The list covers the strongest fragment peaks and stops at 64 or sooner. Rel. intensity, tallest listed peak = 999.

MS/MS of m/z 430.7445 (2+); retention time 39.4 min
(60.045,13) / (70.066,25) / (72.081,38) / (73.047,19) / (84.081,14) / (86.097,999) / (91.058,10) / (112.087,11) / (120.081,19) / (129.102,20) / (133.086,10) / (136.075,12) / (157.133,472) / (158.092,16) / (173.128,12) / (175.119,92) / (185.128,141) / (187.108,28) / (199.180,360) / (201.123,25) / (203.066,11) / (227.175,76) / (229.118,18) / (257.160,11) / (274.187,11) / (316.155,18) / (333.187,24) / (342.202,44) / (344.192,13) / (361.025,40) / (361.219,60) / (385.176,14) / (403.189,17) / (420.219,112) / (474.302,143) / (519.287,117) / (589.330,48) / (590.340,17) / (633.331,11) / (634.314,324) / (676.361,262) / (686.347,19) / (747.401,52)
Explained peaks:
m/z 175.12: y1 +R
m/z 274.19: y2 +V
m/z 361.22: y3 +S
m/z 474.30: y4 +I
m/z 589.33: y5 +N[Deamidated]
m/z 676.36: y6 +S
m/z 185.13: b2 +AL
m/z 158.09: y1-NH3
m/z 257.16: y2-NH3
m/z 344.19: y3-NH3
m/z 157.13: a2
m/z 173.13: int(LS-CO)
m/z 187.11: int(SV)
m/z 201.12: int(LS)
m/z 203.07: int(SN[Deamidated])
m/z 229.12: int(N[Deamidated]I)
m/z 60.05: immonium S
m/z 72.08: immonium V
m/z 86.10: immonium L/I
m/z 112.09: immonium R-NH3
Sequence: ALSN[Deamidated]ISVR, confident, 98%
Chemical formula: C36H65N11O13
Monoisotopic mass: 859.4763 Da
Intensity explained: 64%
Bond coverage: 6 of 7
Neutral mass: 859.474 Da

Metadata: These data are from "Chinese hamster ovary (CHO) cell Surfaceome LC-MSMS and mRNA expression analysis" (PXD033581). This one is from Cricetulus griseus. The study characterises the cell surface proteome (surfaceome) of Chinese hamster ovary (CHO) production cells by cell surface capture of N-glycoproteins, combined with mRNA expression data, to find growth and survival signaling receptors and ligands. It is a descriptive inventory without experimental groups. Digest: trypsin. Mass spectrometer used: Q Exactive HF-X.